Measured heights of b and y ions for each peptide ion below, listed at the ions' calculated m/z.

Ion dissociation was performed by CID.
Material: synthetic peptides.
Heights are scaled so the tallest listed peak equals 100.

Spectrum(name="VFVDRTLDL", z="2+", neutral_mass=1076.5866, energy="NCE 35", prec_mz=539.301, peak_mz=[247.129, 346.213, 360.213, 416.240, 461.261, 473.753, 489.766, 617.362, 718.388, 732.389, 831.472, 946.499, 978.525], RelativeIntensity=[43.0, 4.0, 2.0, 4.0, 4.0, 44.0, 3.0, 7.0, 4.0, 20.0, 100.0, 9.0, 4.0], annotation=["y2", "b3", "y3", "b7++", "y4", "b8++", "y8++", "y5", "b6", "y6", "b7", "b8", "y8"])

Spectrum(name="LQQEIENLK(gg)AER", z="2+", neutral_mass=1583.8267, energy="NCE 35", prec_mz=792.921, peak_mz=[242.150, 304.162, 370.208, 375.199, 487.257, 499.251, 543.799, 612.335, 617.337, 672.349, 705.865, 730.421, 736.379, 741.378, 844.464, 855.421, 968.505, 973.506, 1086.590, 1210.643, 1215.633, 1281.680, 1343.691, 1410.722], RelativeIntensity=[8.0, 10.0, 10.0, 42.0, 1.0, 19.0, 1.0, 19.0, 60.0, 37.0, 4.0, 23.0, 32.0, 17.0, 58.0, 5.0, 21.0, 100.0, 52.0, 25.0, 31.0, 7.0, 37.0, 12.0], annotation=["b2", "y2", "b3", "y3", "y7++", "b4", "y8++", "b5", "y4", "y10++", "b11++", "y5", "y11++", "b6", "y6", "b7", "b8", "y7", "y8", "b9", "y9", "b10", "y10", "b11"])

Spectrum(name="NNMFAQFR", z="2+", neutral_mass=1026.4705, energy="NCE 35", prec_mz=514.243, peak_mz=[175.119, 229.093, 322.187, 360.134, 400.200, 450.246, 457.221, 507.202, 521.283, 578.239, 668.352, 706.298, 799.392, 853.366], RelativeIntensity=[4.0, 39.0, 20.0, 55.0, 3.0, 21.0, 9.0, 16.0, 50.0, 7.0, 100.0, 7.0, 57.0, 3.0], annotation=["y1", "b2", "y2", "b3", "y6++", "y3", "y7++", "b4", "y4", "b5", "y5", "b6", "y6", "b7"])

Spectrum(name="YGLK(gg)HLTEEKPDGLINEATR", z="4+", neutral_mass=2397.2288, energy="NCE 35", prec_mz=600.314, peak_mz=[175.119, 221.092, 276.167, 295.648, 334.176, 347.204, 352.190, 357.190, 413.732, 464.256, 470.917, 476.246, 509.260, 524.934, 528.777, 543.283, 562.628, 565.962, 576.314, 590.289, 593.299, 607.330, 608.315, 641.671, 657.346, 671.852, 684.685, 689.027, 703.373, 708.364, 713.373, 726.722, 736.373, 742.046, 745.729, 763.386, 786.897, 791.897, 816.457, 826.457, 843.439, 848.439, 873.479, 904.981, 927.505, 962.002, 1056.547, 1085.559, 1185.590], RelativeIntensity=[3.0, 4.0, 9.0, 9.0, 2.0, 36.0, 11.0, 7.0, 16.0, 16.0, 2.0, 39.0, 23.0, 1.0, 6.0, 7.0, 5.0, 37.0, 6.0, 100.0, 4.0, 1.0, 2.0, 24.0, 9.0, 6.0, 30.0, 20.0, 19.0, 4.0, 19.0, 30.0, 14.0, 2.0, 34.0, 8.0, 49.0, 8.0, 2.0, 6.0, 8.0, 78.0, 10.0, 49.0, 4.0, 6.0, 2.0, 4.0, 4.0], annotation=["y1", "b2", "y2", "y5++", "b3", "y3", "y6++", "b5++", "b6++", "b7++", "b11+++", "y4", "b12+++", "y14+++", "b8++", "y10++", "y15+++", "b14+++", "b4", "y5", "b9++", "y11++", "y16+++", "b16+++", "b10++", "y12++", "b17+++", "y17+++", "y6", "b18+++", "b5", "y18+++", "y13++", "b19+++", "y19+++", "b12++", "y14++", "b13++", "y7", "b6", "y15++", "b14++", "y8", "b15++", "b7", "b16++", "b8", "y10", "b9"])

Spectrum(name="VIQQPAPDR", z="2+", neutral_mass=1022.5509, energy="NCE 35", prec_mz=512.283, peak_mz=[175.119, 213.160, 278.148, 341.218, 342.177, 387.199, 406.206, 458.236, 462.749, 469.277, 555.289, 566.330, 637.367, 683.347, 811.406, 849.446], RelativeIntensity=[9.0, 9.0, 8.0, 23.0, 3.0, 18.0, 44.0, 4.0, 6.0, 36.0, 100.0, 3.0, 11.0, 28.0, 20.0, 6.0], annotation=["y1", "b2", "y5++", "b3", "y6++", "y3", "y7++", "y4", "y8++", "b4", "y5", "b5", "b6", "y6", "y7", "b8"])

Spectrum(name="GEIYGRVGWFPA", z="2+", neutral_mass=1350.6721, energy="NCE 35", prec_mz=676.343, peak_mz=[300.155, 334.176, 463.219, 509.759, 520.255, 526.769, 577.277, 583.293, 631.819, 647.833, 775.410, 832.446, 889.468, 1018.510, 1052.531, 1165.615], RelativeIntensity=[5.0, 50.0, 4.0, 3.0, 7.0, 12.0, 6.0, 54.0, 24.0, 22.0, 15.0, 17.0, 21.0, 77.0, 19.0, 100.0], annotation=["b3", "y3", "b4", "b9++", "y4", "y9++", "y5", "b10++", "b11++", "y11++", "b7", "y7", "y8", "b9", "y9", "y10"])

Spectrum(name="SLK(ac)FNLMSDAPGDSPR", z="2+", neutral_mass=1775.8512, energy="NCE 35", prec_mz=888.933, peak_mz=[272.172, 359.204, 371.229, 474.231, 518.297, 531.252, 628.305, 632.340, 699.342, 703.822, 745.424, 788.875, 814.369, 845.417, 876.465, 901.401, 963.497, 1032.442, 1078.524, 1145.526, 1149.561, 1246.614, 1259.568, 1303.635, 1406.637, 1418.662, 1505.694], RelativeIntensity=[3.0, 11.0, 8.0, 2.0, 3.0, 2.0, 100.0, 3.0, 27.0, 2.0, 12.0, 17.0, 14.0, 1.0, 10.0, 34.0, 4.0, 31.0, 12.0, 10.0, 44.0, 1.0, 16.0, 1.0, 18.0, 10.0, 5.0], annotation=["y2", "y3", "b3", "y4", "b4", "y5", "y6", "b5", "y7", "y13++", "b6", "y14++", "y8", "y15++", "b7", "y9", "b8", "y10", "b9", "y11", "b10", "b11", "y12", "b12", "y13", "b13", "b14"])